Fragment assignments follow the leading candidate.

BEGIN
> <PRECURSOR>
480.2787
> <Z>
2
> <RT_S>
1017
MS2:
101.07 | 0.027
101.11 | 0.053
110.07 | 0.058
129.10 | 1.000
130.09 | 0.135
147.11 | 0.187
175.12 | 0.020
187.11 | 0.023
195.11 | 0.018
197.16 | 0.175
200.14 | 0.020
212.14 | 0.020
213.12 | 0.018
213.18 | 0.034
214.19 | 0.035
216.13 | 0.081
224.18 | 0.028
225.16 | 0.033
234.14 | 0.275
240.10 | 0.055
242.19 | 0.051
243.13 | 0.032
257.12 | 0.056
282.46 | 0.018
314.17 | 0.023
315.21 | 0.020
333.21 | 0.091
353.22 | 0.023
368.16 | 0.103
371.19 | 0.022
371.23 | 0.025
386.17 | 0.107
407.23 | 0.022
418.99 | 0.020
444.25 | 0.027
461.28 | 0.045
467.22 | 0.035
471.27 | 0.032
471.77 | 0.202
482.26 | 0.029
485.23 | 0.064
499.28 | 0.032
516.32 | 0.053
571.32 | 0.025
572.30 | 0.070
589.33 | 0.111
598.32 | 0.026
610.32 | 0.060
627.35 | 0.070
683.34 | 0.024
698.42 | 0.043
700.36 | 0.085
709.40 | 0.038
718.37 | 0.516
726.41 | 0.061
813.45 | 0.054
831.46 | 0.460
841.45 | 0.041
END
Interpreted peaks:
129.10: y1-H2O
718.37: y6
831.46: y7
234.14: y2
471.77: p-NH3++
147.11: y1
130.09: y1-NH3
589.33: y5
386.17: int. EQQ
368.16: int. EQQ-H2O
333.21: y3
700.36: y6-H2O
216.13: y2-H2O
572.30: y5-NH3
627.35: b5
485.23: int. EQQV
726.41: b6
610.32: b5-NH3
257.12: int. QQ
813.45: b7
101.11: a1
242.19: b2
461.28: y4
698.42: a6
709.40: b6-NH3
214.19: a2
225.16: b2-NH3
243.13: int. IE
471.27: p-H2O++
482.26: b4-NH3
224.18: b2-H2O
101.07: imm Q
444.25: y4-NH3
571.32: y5-H2O
371.23: b3
314.17: b5++
187.11: int. VS
353.22: b3-H2O
407.23: b7++
315.21: y3-H2O
Candidates, best first: {"KIEQQVSK": "secure"}
Molecular formula: C41H74N12O14
Matched intensity: 87%
Backbone bonds with an ion: 7 of 7
Protein match: Sphingosine-1-phosphate lyase 1 (Sgpl1, Q8R0X7)
Organism: Mus musculus
Neutral mass: 958.543 Da
Order taken from the database: none

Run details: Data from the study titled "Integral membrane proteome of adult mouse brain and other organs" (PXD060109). Taxon: Mus musculus. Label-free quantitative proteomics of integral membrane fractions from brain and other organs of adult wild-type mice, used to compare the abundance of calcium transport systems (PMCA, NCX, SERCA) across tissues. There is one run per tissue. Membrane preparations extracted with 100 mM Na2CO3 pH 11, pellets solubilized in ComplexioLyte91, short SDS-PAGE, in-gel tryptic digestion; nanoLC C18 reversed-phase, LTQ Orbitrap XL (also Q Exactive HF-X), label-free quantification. Recorded for this sample: genotype: wild type; material: heart; extract: integral membrane fraction (carbonate-extracted); time: adult. Digestion protease: trypsin.